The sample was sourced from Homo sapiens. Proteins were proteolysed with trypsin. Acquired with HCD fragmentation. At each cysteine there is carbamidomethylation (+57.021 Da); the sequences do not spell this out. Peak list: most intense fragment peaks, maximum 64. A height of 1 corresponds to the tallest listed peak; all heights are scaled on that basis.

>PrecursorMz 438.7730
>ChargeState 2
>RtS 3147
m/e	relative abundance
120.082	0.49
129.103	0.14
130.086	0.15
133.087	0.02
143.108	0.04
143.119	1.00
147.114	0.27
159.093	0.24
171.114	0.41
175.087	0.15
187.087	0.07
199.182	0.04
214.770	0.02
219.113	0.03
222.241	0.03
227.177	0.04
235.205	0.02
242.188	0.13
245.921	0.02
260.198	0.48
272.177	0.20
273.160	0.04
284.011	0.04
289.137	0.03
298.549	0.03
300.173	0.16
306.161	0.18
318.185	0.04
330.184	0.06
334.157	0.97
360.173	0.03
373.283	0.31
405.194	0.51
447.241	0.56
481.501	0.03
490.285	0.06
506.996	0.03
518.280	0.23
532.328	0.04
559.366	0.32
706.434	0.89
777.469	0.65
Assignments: 147.114 y1 | 260.198 y2 | 373.283 y3 | 559.366 y4 | 706.434 y5 | 777.469 y6 | 171.114 b2 | 318.185 b3 | 129.103 y1-H2O | 130.086 y1-NH3 | 242.188 y2-H2O | 300.173 b3-H2O | 143.119 a2 | 199.182 internal II-CO | 219.113 internal AF | 227.177 internal II | 306.161 internal FW-CO | 334.157 internal FW | 405.194 internal AFW | 447.241 internal FWI | 518.280 internal AFWI | 120.082 immonium F | 159.093 immonium W
Sequence: VAFWIIK
Certainty: 99%
Modified residues: none | Molecular formula: C46H69N9O8 | Monoisotopic mass: 875.5269 Da | Error: +5.2 ppm | Intensity explained: 90% | Protein: Dickkopf-like protein 1 (DKKL1, Q9UK85) | Position in protein: 167-173 | Stretches of unproven order: none